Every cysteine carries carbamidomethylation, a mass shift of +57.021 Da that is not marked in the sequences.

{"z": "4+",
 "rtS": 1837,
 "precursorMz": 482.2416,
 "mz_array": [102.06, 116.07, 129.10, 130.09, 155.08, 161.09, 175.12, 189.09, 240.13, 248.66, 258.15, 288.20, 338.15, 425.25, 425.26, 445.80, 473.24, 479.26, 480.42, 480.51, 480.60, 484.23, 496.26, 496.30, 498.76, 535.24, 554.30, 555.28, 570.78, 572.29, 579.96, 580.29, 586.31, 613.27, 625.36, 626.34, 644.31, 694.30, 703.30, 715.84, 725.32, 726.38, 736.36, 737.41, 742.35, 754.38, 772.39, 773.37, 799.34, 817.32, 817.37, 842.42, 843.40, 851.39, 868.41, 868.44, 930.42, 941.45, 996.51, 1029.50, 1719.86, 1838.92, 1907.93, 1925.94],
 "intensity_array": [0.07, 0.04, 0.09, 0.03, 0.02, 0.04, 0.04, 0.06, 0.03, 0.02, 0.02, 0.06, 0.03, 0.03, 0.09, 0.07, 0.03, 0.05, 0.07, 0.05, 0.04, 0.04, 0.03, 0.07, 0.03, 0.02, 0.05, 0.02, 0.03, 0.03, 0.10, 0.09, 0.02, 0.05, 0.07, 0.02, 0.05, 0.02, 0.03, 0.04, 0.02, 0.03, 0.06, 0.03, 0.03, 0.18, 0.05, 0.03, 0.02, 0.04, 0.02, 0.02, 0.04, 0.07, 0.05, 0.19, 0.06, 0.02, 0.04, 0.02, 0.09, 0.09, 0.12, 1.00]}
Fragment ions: 175.12 y1 +R; 288.20 y2 +L; 425.26 y3 +H; 496.30 y4 +A; 754.38 y6 +EE; 868.44 y7 +N; 996.51 y8 +K; 498.76 y8++; 579.96 y14+++; 1838.92 y15 +T; 189.09 b2 +ST; 703.30 b6; 930.42 b8 +NL; 715.84 b12++; 851.39 y7-NH3; 1719.86 y14-H2O; 799.34 b7-H2O; 742.35 b13-H2O++; 161.09 a2; 1925.94 precursor; 102.06 imm E
Peptide matches:
- STEDRNNLKNEEAHLR - near certain, 99%
Modifications: none
Molecular formula: C77H128N28O30
Calculated mass: 1924.9351 Da
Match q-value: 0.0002
Species: Fasciola hepatica
Residues whose order the peaks leave open: E3-N6, N7-L8

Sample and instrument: Organism: Fasciola hepatica. Conditions of this sample: material: extracellular vesicles from excretory-secretory products; time: adult stage, 5 h culture; extract: gravity flow dialysis isolation. Protease used: trypsin.